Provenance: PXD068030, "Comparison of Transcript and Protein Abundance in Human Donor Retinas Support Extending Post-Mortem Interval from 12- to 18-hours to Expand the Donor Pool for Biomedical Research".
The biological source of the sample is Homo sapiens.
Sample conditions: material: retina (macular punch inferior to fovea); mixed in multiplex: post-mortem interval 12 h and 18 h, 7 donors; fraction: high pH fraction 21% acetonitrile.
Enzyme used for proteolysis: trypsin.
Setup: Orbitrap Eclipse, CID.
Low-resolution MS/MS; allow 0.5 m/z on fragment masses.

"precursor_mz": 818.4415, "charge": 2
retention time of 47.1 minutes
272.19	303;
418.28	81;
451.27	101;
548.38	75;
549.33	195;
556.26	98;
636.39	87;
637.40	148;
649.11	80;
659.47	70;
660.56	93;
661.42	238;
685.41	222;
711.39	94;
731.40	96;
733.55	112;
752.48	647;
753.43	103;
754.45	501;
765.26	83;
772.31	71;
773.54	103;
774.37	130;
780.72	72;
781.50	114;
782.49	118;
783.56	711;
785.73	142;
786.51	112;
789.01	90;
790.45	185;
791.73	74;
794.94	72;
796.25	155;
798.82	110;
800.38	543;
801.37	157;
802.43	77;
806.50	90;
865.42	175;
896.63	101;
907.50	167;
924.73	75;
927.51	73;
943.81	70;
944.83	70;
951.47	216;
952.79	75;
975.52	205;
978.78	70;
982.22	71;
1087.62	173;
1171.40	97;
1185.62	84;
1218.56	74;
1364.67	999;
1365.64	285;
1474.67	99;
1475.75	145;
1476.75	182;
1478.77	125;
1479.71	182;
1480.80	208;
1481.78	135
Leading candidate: (+304.21)-EN(+0.98)STVDFSK(+304.21), 0.95
Molecular formula: C59[13C]14H116N12[15N]4O25
Calculated monoisotopic mass: 1634.8649 Da
Share of listed intensity explained: 18%
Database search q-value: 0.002
Precursor neutral mass: 1634.868 Da
Order not fixed by the main ion series: E1-N2, T4-V5, F7-S8
Ions assigned: 451.27 y1, 549.33 b2, 636.39 b3, 685.41 y3, 782.49 y4-18, 800.38 y4, 801.37 y4 iso1, 951.47 b6, 1087.62 y7, 1185.62 b8